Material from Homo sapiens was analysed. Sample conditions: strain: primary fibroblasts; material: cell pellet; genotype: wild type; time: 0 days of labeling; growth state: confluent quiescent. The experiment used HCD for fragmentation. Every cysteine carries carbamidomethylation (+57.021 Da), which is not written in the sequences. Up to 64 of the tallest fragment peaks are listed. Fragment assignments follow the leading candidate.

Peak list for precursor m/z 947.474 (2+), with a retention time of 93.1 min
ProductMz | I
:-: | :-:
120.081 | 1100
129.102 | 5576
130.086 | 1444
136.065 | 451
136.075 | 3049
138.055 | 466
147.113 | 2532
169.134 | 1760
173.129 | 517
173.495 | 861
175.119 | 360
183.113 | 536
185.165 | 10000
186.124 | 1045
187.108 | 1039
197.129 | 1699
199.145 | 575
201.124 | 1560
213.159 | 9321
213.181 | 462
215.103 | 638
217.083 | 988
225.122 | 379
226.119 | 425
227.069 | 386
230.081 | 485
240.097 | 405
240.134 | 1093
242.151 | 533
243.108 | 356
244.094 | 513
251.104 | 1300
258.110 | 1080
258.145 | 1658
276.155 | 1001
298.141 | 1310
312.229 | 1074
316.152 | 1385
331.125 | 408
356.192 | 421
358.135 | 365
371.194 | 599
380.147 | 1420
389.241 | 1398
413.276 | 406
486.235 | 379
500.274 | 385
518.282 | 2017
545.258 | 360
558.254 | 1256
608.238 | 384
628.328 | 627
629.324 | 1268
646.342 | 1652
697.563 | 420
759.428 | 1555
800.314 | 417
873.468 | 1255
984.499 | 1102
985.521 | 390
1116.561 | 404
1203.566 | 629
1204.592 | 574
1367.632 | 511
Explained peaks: 147.113 [y1 +K], 276.155 [y2 +E], 389.241 [y3 +L], 518.282 [y4 +E], 646.342 [y5 +Q], 759.428 [y6 +L], 873.468 [y7 +N], 1116.561 [y9 +DQ], 213.159 [b2 +IV], 312.229 [b3 +V], 413.276 [b4 +T], 129.102 [y1-H2O], 130.086 [y1-NH3], 258.145 [y2-H2O], 500.274 [y4-H2O], 628.328 [y5-H2O], 984.499 [y8-NH3], 185.165 [a2], 173.129 [int VT-CO], 183.113 [int VT-H2O], 199.145 [int VV], 201.124 [int VT], 217.083 [int TD], 240.097 [int QE-H2O], 242.151 [int LQ], 243.108 [int QN], 244.094 [int DQ], 251.104 [int YS], 258.110 [int QE], 298.141 [int VTD-H2O], 316.152 [int VTD], 331.125 [int SDQ], 356.192 [int QNL], 358.135 [int DQN], 371.194 [int LQE], 380.147 [int TDY], 136.075 [imm(Y)]
Top hit: IVVTDYSDQNLQELEK
Posterior probability: 0.99
Not ruled out: n/a
Modified residues: none
Explained intensity: 76%
Protein: Nicotinamide N-methyltransferase (NNMT, P40261)
Location: 81-96
Order taken from the database: I1-V2, D5-S7, D8-Q9